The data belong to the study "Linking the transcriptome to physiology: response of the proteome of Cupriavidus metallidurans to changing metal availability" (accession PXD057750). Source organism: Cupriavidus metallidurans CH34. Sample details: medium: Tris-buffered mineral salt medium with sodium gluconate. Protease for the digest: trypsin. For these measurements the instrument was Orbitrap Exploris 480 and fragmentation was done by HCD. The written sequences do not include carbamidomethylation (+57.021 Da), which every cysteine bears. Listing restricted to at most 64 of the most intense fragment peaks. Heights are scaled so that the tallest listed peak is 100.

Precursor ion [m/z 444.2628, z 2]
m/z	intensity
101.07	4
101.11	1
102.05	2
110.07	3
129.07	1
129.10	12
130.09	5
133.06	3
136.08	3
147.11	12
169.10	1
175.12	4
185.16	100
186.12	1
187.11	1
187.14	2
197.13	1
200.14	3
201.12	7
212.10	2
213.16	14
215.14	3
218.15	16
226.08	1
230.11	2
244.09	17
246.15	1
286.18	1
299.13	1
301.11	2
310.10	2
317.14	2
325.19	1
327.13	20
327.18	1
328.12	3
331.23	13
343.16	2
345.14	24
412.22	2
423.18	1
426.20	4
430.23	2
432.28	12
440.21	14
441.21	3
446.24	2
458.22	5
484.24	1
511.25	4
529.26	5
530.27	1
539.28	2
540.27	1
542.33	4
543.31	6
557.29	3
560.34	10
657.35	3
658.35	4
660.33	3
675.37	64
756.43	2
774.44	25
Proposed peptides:
1. LVDQTLAK (confidence 99%)
PTMs: none
Mass error: -1.5 ppm
Intensity explained: 84%
Source protein: Glutamate/aspartate transport protein (ABC superfamily, peri_bind) high affinity periplasmic solute-binding protein (gltI, Q1LEI1)
Order taken from the database: none
Peaks accounted for: 147.11: y1 | 218.15: y2 | 331.23: y3 | 432.28: y4 | 560.34: y5 | 675.37: y6 | 774.44: y7 | 213.16: b2 | 557.29: b5 | 129.10: y1-H2O | 130.09: y1-NH3 | 200.14: y2-H2O | 201.12: y2-NH3 | 542.33: y5-H2O | 543.31: y5-NH3 | 657.35: y6-H2O | 658.35: y6-NH3 | 756.43: y7-H2O | 539.28: b5-H2O | 540.27: b5-NH3 | 185.16: a2 | 187.14: int(TL-CO) | 197.13: int(TL-H2O) | 212.10: int(QT-H2O) | 215.14: int(TL) | 230.11: int(QT) | 244.09: int(DQ) | 286.18: int(TLA) | 327.13: int(DQT-H2O) | 343.16: int(VDQ) | 345.14: int(DQT) | 458.22: int(DQTL) | 101.07: imm. Q | 101.11: imm. K